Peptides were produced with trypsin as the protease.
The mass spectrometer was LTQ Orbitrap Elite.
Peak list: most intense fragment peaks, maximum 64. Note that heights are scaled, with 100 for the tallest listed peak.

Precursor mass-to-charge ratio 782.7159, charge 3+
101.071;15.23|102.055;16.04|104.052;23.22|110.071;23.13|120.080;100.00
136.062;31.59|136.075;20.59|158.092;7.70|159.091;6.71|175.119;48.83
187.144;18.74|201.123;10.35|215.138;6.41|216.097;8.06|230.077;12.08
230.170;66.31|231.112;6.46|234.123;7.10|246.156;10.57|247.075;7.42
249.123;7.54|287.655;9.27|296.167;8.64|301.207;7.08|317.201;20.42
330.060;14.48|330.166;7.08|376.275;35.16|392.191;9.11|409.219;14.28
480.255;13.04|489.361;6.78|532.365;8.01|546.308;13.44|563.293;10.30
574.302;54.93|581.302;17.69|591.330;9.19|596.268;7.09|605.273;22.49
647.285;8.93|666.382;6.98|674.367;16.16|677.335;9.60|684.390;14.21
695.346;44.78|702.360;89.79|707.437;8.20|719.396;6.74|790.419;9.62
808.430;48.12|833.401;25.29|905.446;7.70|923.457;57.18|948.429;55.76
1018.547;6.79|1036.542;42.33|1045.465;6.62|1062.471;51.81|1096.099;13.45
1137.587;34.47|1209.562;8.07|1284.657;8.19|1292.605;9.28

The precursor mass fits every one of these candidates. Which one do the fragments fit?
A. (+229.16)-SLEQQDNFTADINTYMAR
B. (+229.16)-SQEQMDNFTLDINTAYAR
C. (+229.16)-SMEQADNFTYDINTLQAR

Select B ((+229.16)-SQEQMDNFTLDINTAYAR). A count of matched b and y ions gives 3 for A, 17 for B and 3 for C.

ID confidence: confident
Interpreted peaks:
101.071  imm Q
102.055  imm E
104.052  imm M
120.080  imm F
136.075  imm Y
158.092  y1-NH3
175.119  y1
187.144  int(TL-CO)
215.138  int(TL)
216.097  int(NT)
230.077  int(DN)
230.170  tag ion
231.112  int(FT-H2O)
246.156  y2
247.075  int(MD)
249.123  int(FT)
317.201  b1
330.166  int(TLD)
392.191  y3-NH3
409.219  y3
480.255  y4
546.308  a3
563.293  y5-H2O
574.302  b3
581.302  y5
674.367  a4
677.335  y6-H2O
695.346  y6
702.360  b4
790.419  y7-H2O
808.430  y7
833.401  b5
905.446  y8-H2O
923.457  y8
948.429  b6
1036.542  y9
1062.471  b7
1137.587  y10
1284.657  y11